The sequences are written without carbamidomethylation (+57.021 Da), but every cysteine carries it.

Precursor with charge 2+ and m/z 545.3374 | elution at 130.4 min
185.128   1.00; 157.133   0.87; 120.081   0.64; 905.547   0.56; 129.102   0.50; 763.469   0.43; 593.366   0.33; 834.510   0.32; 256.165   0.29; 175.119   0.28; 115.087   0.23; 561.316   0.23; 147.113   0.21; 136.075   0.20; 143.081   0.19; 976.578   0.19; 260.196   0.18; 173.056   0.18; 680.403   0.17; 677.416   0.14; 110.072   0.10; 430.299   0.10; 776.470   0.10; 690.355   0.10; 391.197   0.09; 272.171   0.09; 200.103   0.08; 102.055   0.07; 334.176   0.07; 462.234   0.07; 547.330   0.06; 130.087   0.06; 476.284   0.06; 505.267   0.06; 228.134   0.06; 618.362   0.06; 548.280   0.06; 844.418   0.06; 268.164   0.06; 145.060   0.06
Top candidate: LAAAGIYGILK
Conf.: firm, 99%
Modifications: none
Chemical formula: C52H88N12O13
Theoretical neutral mass: 1088.6594 Da
Intensity explained: 69%
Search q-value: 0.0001
Observed mass: 1088.660 Da
Order not shown by the fragments: G5-I6, G8-I9
Fragment assignments: 115.09 internal AA-28, 129.10 y1-18, 130.09 y1-17, 136.08 imm Y, 143.08 internal AA, 147.11 y1, 157.13 a2, 185.13 b2, 200.10 internal AAG, 256.17 b3, 260.20 y2, 334.18 internal GIY, 391.20 internal GIYG, 430.30 y4, 593.37 y5, 763.47 y7, 834.51 y8, 905.55 y9, 976.58 y10

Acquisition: The peptides result from digestion with trypsin. Acquisition instrument: Q Exactive.